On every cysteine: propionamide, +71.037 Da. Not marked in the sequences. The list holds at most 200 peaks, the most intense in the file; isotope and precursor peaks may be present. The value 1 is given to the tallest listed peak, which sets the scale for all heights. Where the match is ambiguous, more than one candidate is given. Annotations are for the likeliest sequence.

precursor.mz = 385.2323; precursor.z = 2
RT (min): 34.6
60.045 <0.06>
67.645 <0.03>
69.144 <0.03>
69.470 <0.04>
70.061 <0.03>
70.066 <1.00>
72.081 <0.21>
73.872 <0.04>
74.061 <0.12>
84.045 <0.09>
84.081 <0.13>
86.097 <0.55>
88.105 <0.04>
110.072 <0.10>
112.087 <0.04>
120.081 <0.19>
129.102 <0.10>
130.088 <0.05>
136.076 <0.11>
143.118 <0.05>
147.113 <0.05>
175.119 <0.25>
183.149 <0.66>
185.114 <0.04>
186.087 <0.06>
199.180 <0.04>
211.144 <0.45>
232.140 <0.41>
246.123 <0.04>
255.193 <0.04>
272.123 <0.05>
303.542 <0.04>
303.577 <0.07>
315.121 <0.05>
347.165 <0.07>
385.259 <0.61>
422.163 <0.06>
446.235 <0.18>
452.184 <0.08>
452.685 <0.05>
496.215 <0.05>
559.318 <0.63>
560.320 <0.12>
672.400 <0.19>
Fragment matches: 175.119 y1 +R, 232.140 y2 +G, 347.165 y3 +D, 446.235 y4 +V, 559.318 y5 +L, 672.400 y6 +L, 211.144 b2 +PL, 183.149 a2, 272.123 internal-VDG, 70.066 imm. P, 72.081 imm. V, 86.097 imm. L/I, 112.087 imm. R-NH3, 560.320 y5 M+1
Top candidate: PLLVDGR, 0.99
Chemical formula: C34H60N10O10
Monoisotopic mass: 768.4494 Da
Mass error: +0.9 ppm
Share of listed intensity explained: 66%
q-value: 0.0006
Protein: N-terminal asparagine amidase (NTAN1, A0A3Q1NBY0)
Taxon: Bos taurus

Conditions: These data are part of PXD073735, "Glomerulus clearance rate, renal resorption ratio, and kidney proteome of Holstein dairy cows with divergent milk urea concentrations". Taxonomy: Bos taurus. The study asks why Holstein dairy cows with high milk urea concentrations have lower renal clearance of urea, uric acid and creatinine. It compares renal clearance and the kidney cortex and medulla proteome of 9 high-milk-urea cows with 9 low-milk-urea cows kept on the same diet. Recorded for this sample: strain: German Holstein; material: kidney cortex and medulla; medium: total mixed ration, 15% crude protein. Digestion enzyme: trypsin. Instrument = Q Exactive HF.